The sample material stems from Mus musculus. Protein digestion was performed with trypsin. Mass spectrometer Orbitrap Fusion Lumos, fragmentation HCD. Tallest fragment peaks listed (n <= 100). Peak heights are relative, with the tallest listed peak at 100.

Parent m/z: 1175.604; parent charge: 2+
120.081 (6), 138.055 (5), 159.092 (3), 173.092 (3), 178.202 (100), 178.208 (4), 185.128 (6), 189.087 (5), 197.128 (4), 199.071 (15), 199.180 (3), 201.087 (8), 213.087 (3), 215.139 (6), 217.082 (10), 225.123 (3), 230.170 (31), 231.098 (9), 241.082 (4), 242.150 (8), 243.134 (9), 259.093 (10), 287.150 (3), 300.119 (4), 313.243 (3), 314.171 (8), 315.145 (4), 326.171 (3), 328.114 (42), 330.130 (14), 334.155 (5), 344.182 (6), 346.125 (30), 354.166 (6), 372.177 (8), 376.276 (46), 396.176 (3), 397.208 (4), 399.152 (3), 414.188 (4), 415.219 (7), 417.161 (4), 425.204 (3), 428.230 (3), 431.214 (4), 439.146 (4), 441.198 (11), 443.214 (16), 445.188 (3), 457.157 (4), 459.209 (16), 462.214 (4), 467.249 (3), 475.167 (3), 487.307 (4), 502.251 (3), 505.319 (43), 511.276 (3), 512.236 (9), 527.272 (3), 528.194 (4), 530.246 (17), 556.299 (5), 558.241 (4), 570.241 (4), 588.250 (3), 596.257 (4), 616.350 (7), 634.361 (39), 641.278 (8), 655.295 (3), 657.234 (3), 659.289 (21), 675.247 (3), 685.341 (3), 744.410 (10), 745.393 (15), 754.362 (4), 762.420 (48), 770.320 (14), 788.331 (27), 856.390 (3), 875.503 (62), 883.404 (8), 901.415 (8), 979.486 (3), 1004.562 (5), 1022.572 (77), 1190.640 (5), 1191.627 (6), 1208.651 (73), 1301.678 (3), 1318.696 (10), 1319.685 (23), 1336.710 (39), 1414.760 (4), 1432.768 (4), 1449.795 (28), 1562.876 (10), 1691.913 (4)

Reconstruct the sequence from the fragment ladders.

Since the precursor at m/z 1175.604 has charge 2+, its neutral mass is 2349.193 Da.

y series, C-terminal residue first, counted from water plus a proton (19.018):
y1 376.276: +357.258 = K(+229.16)
y2 505.319: +129.043 = E
y3 634.361: +129.042 = E
y4 762.420: +128.059 = Q
y5 875.503: +113.083 = L/I
y6 1022.572: +147.069 = F
y7 1208.651: +186.079 = W
y8 1336.710: +128.059 = Q
y9 1449.795: +113.085 = L/I
y10 1562.876: +113.081 = L/I
y11 1691.913: +129.037 = E
Intact peptide (MH+) less the final y ion: 658.29 = residues left unassigned

b series, N-terminal residue first, counted from a proton (1.007):
b2 217.082: +216.075 = possibly D + T, or E + S (order not shown)
b3 346.125: +129.043 = E
b4 459.209: +113.084 = L/I
b5 530.246: +71.037 = A
b6 659.289: +129.043 = E
b7 788.331: +129.042 = E
b8 901.415: +113.084 = L/I

Reading, N- to C-terminus: [216.075]ELAEELLQWFLQEEK(tmt) (unresolved stretches are given as masses). Any L could be I.

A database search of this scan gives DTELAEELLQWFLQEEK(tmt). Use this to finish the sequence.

216.075 = DT (calculated 216.075)
Calculated mass 2349.194 Da; observed 2349.193 Da.

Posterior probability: 99%
Assigned peaks: 1022.57 is y6, 1208.65 is y7, 875.50 is y5, 762.42 is y4, 376.28 is y1, 505.32 is y2, 328.11 is b3-H2O, 1336.71 is y8, 634.36 is y3, 230.17 is tag ion, 346.13 is b3, 1449.80 is y9, 788.33 is b7, 1319.69 is y8-NH3, 659.29 is b6, 530.25 is b5, 459.21 is b4, 443.21 is int ELAE, 199.07 is b2-H2O, 745.39 is y4-NH3, 770.32 is b7-H2O, 330.13 is int AEE, 441.20 is b4-H2O, 217.08 is b2, 259.09 is int EE, 1318.70 is y8-H2O, 744.41 is y4-H2O, 1562.88 is y10, 243.13 is int EL, 231.10 is int TE, 512.24 is b5-H2O, 901.42 is b8, 372.18 is int EEL, 201.09 is int AE, 314.17 is int ELA, 242.15 is int LQ, 641.28 is b6-H2O, 883.40 is b8-H2O, 415.22 is int TELA, 616.35 is y3-H2O, 344.18 is int TEL, 354.17 is int EEL-H2O, 1191.63 is y7-NH3, 120.08 is Imm-F, 185.13 is int LA, 215.14 is int EL-CO, 189.09 is a2, 1190.64 is y7-H2O, 1004.56 is y6-H2O, 334.16 is int WF, 1432.77 is y9-NH3, 462.21 is int QWF, 1691.91 is y11, 241.08 is int EE-H2O, 487.31 is y2-H2O, 431.21 is a4, 315.15 is int QW, 173.09 is int AE-CO, 326.17 is int TEL-H2O, 225.12 is int EL-H2O, 213.09 is int TE-H2O, 502.25 is a5, 428.23 is int LQW, 159.09 is Imm-W, 287.15 is int QW-CO